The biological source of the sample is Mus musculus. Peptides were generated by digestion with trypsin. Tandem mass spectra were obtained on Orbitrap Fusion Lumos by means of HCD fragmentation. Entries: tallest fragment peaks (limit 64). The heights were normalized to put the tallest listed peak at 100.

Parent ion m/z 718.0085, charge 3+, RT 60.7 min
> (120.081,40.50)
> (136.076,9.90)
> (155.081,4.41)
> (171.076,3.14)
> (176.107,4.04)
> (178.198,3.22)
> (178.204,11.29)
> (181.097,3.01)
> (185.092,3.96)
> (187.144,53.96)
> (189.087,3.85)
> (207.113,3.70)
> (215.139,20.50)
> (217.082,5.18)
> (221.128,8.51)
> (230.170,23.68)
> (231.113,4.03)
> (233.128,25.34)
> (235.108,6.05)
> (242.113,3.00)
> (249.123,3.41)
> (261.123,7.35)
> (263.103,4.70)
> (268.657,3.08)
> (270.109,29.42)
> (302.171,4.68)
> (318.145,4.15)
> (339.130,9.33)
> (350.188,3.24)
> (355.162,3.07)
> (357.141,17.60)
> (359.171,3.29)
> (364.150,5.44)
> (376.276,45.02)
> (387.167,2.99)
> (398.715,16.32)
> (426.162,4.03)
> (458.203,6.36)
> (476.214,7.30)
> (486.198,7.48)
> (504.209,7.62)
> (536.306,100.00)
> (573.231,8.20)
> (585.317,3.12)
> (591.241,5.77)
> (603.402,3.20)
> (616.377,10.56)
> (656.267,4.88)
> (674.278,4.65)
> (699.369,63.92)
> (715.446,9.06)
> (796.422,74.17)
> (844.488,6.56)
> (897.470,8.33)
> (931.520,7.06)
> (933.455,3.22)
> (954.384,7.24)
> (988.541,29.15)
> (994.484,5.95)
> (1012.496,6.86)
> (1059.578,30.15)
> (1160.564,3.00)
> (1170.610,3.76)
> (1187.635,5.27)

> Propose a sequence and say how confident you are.
TLSPGDSFSTFDTPYC[Carbamidomethyl]K[TMT6plex] - very strong

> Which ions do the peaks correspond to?
m/z 120.08: imm(F)
m/z 136.08: imm(Y)
m/z 155.08: internal-PG
m/z 171.08: internal-ST-H2O
m/z 185.09: internal-SP
m/z 187.14: a2
m/z 189.09: internal-ST
m/z 207.11: internal-SF-CO
m/z 215.14: b2
m/z 217.08: internal-DT
m/z 221.13: internal-TF-CO
m/z 230.17: tag ion
m/z 231.11: internal-TF-H2O
m/z 233.13: internal-PY-CO
m/z 235.11: internal-SF
m/z 242.11: internal-SPG
m/z 249.12: internal-TF
m/z 261.12: internal-PY
m/z 263.10: internal-FD
m/z 268.66: y2^2+
m/z 270.11: internal-PGD
m/z 302.17: b3
m/z 350.19: y3^2+
m/z 357.14: internal-SPGD
m/z 364.15: internal-TFD
m/z 376.28: y1
m/z 398.72: y4^2+
m/z 504.21: internal-PGDSF
m/z 536.31: y2
m/z 591.24: internal-PGDSFS
m/z 699.37: y3
m/z 796.42: y4
m/z 897.47: y5
m/z 994.48: y6-H2O
m/z 1012.50: y6